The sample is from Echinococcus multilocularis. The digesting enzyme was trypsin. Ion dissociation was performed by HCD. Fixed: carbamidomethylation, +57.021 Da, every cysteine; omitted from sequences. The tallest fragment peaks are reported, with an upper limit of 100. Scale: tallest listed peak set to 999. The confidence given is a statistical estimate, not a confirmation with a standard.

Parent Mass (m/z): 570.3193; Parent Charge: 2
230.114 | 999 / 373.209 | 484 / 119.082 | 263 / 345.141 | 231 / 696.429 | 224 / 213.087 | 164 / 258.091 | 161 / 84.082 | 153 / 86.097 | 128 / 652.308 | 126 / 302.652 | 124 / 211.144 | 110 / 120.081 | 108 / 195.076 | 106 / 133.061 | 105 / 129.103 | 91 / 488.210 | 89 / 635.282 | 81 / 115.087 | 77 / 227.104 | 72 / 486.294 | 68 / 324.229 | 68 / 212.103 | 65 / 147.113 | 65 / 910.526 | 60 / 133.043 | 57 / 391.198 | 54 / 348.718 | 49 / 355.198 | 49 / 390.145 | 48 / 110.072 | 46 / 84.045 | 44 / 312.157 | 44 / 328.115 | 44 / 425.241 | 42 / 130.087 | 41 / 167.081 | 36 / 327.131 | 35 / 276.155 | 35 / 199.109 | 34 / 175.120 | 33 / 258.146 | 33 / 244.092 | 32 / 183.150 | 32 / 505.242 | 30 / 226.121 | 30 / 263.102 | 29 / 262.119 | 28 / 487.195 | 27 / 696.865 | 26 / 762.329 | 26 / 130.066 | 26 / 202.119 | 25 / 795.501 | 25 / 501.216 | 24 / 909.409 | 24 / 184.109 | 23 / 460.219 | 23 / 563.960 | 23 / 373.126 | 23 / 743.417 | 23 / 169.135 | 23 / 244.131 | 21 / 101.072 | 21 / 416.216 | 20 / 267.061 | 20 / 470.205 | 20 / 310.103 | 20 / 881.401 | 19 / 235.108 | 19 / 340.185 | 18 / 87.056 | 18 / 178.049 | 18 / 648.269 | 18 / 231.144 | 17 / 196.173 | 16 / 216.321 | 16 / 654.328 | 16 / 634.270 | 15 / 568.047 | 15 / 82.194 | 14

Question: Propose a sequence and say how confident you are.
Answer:
1. TQDVPLLPEK (99%)

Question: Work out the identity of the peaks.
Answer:
147.113,y1
276.155,y2
373.209,y3
486.294,y4
696.429,y6
348.718,y6++
795.501,y7
910.526,y8
230.114,b2
345.141,b3
129.103,y1-H2O
130.087,y1-NH3
258.146,y2-H2O
355.198,y3-H2O
212.103,b2-H2O
213.087,b2-NH3
327.131,b3-H2O
328.115,b3-NH3
202.119,a2
183.150,int PL-CO
199.109,int PE-CO
211.144,int PL
227.104,int PE
244.092,int QD
312.157,int DVP
324.229,int PLL
340.185,int LPE
425.241,int DVPL
84.045,imm E-H2O
84.082,imm K-NH3
86.097,imm L/I
101.072,imm Q